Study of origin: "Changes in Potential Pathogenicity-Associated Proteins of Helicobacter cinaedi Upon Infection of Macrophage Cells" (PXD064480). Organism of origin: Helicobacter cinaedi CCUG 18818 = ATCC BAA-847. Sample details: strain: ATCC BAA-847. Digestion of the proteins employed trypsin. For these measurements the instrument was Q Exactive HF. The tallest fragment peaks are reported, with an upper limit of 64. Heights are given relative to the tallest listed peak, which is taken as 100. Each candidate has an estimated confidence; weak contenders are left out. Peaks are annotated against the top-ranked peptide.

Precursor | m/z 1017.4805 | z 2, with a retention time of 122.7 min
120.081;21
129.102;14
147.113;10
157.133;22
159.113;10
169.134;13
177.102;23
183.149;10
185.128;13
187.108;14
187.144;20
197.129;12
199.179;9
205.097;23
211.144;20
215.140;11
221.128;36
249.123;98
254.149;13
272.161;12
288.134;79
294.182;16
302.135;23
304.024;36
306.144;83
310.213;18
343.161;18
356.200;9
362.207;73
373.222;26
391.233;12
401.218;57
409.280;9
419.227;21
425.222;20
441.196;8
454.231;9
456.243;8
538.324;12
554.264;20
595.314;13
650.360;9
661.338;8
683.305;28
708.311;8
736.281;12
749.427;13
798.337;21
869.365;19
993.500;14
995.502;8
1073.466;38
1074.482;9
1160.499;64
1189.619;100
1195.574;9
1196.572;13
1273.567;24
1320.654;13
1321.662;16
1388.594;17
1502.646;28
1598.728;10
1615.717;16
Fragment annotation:
120.081,imm(F)
129.102,y1-H2O
147.113,y1
177.102,a2
187.144,int. TI-CO
197.129,int. TI-H2O
205.097,b2
215.140,int. TI
221.128,int. FT-CO
249.123,int. FT
288.134,b3-H2O
294.182,y2
306.144,b3
343.161,int. IND
362.207,int. FTI
391.233,a4
401.218,b4-H2O
419.227,b4
425.222,y3
456.243,int. IIND
554.264,y4
683.305,y5
798.337,y6
869.365,y7
1073.466,y9
1160.499,y10
1273.567,y11
1388.594,y12
1502.646,y13
1598.728,y14-NH3
1615.717,y14
Ranked matches:
1. GFTIINDISGFADEEMFK [very strong]
Mods: none
Monoisotopic mass: 2032.9452 Da
Share of listed intensity explained: 64%
Bond coverage: 15 of 17
Source protein: dihydropteroate synthase (folP, A0AAI8QGA1)
Location: 228-245
Precursor neutral mass: 2032.946 Da
Order taken from the database: G1-F2, G10-F11